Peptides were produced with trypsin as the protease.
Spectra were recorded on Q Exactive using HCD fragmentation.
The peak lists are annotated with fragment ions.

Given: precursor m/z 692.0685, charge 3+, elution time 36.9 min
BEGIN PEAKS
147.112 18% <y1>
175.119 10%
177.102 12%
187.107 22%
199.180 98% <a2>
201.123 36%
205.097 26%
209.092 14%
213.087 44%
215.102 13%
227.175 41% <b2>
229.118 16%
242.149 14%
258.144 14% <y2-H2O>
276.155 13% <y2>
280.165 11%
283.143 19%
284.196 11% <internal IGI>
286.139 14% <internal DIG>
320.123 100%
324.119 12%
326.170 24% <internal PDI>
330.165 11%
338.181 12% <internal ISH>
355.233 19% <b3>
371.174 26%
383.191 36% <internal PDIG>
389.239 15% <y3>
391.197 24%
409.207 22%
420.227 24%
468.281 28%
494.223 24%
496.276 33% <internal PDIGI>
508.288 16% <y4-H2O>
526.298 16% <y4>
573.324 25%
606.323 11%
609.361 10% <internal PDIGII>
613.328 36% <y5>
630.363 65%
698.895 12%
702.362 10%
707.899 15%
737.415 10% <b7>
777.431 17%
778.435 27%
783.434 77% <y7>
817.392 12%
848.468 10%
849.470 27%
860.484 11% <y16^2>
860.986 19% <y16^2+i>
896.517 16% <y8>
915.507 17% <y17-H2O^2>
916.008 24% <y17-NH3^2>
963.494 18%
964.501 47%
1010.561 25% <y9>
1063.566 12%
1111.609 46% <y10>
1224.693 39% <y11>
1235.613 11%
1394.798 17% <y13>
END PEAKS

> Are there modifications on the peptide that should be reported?
Modifications to report: none.

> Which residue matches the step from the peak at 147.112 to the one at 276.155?
The gap is 129.043, which matches glutamate (E), residue mass 129.043.

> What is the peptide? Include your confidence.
{"IIQPDIGIITNIGISHIEK": 0.99}
Likely co-fragmented peptide: FGDVDAFPLC[Carbamidomethyl]IK, charge 2, m/z 691.35; its peaks: 205.097 = b2 | 320.123 = b3 | 420.227 = y3 | 630.363 = y5 | 777.431 = y6 | 848.468 = y7 | 963.494 = y8